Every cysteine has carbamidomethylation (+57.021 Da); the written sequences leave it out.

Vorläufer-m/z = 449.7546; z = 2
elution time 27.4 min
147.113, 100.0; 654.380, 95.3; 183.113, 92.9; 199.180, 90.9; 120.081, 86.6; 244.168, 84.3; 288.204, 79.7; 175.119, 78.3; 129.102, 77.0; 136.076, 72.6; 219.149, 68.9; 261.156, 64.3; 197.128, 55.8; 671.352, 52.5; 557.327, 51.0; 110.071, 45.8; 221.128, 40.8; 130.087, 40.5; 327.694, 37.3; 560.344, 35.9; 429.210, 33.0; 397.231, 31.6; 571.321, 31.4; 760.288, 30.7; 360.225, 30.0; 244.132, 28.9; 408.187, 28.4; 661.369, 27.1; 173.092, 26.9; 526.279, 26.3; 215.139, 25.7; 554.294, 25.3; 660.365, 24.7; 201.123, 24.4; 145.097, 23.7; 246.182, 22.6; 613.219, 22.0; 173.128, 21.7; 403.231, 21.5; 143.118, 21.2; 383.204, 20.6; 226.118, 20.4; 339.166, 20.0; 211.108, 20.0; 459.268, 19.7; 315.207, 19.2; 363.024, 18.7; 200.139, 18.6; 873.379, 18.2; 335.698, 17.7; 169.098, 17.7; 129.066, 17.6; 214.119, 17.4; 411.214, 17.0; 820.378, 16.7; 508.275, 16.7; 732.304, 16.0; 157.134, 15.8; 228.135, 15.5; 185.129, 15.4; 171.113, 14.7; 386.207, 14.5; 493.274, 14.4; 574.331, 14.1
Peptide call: [Gln->pyro-Glu]-QVQSLVNK [0.99]
Mods: cyclisation to pyroglutamate on the N-terminus
Formula: C39H67N11O13
Explained intensity: 24%
Cleavages seen: 5 of 7
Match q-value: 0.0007
Protein match: Desmoplakin (DSP, E1BKT9)
Residues: 444-451
Protein's organism: Bos taurus
Neutral mass: 897.495 Da
Order not shown by the fragments: Q1-V2, S4-L5
Peaks accounted for:
m/z 147.11: y1
m/z 183.11: a2
m/z 129.10: y1-H2O
m/z 261.16: y2
m/z 130.09: y1-NH3
m/z 560.34: y5
m/z 360.23: y3
m/z 244.13: y2-NH3
m/z 408.19: b4-H2O
m/z 339.17: b3
m/z 211.11: b2
m/z 335.70: y6-H2O^2+

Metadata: Organism: Bos taurus. The sample: strain: Holstein; material: rumen epithelium. Proteins were proteolysed with trypsin. Instrument: Q Exactive HF (fragmentation by HCD).